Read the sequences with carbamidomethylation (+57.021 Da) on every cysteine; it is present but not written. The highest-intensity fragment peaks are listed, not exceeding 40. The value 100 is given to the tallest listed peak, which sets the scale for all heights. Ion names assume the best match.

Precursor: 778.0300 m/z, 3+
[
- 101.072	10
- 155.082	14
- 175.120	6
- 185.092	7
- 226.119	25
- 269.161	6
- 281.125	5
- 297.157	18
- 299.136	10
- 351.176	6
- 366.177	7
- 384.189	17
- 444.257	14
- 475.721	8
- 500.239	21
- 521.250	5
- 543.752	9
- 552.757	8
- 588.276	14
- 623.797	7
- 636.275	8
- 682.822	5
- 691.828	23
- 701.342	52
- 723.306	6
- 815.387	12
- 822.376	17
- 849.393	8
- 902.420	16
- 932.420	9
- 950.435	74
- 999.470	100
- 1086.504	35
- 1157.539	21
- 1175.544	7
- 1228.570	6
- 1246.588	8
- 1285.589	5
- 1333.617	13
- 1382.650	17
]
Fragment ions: y1 at 175.120, y4 at 444.257, y6 at 701.342, y6++ at 351.176, y7 at 815.387, y8 at 902.420, y9 at 999.470, y9++ at 500.239, y10 at 1086.504, y10++ at 543.752, y11 at 1157.539, y12 at 1228.570, y13 at 1285.589, y14 at 1382.650, y14++ at 691.828, b5 at 521.250, b6 at 636.275, b7 at 723.306, b8 at 822.376, b9 at 950.435, b9++ at 475.721, b11++ at 552.757, b12 at 1175.544, b12++ at 588.276, b13 at 1246.588, b13++ at 623.797, b14 at 1333.617, y14-H2O++ at 682.822, b9-H2O at 932.420, internal-PG at 155.082, internal-SP at 185.092, internal-QP at 226.119, internal-PSN-H2O at 281.125, internal-PGAA at 297.157, internal-PSN at 299.136, internal-PGAAS at 384.189, imm(Q) at 101.072
Top hit: TPGHQN[+0.9840]SVQPGAASPSNPCPATR
Reliability: probable
Modified residues: deamidation on N6 | Molecular formula: C95H150N32O35S | Precursor mass error: +0.8 ppm | Taxon: Homo sapiens | Measured neutral mass: 2331.068 Da | Order not shown by the fragments: T1-Q5, P18-C19, P20-T22

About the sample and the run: organism=Homo sapiens. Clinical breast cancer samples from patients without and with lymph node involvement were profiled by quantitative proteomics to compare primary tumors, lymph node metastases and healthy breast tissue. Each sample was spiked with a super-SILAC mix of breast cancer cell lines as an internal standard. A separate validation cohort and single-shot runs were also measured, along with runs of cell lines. Experimental condition: strain: HMEC; material: cell line. Proteins were proteolysed with trypsin. How were the ions fragmented? By HCD.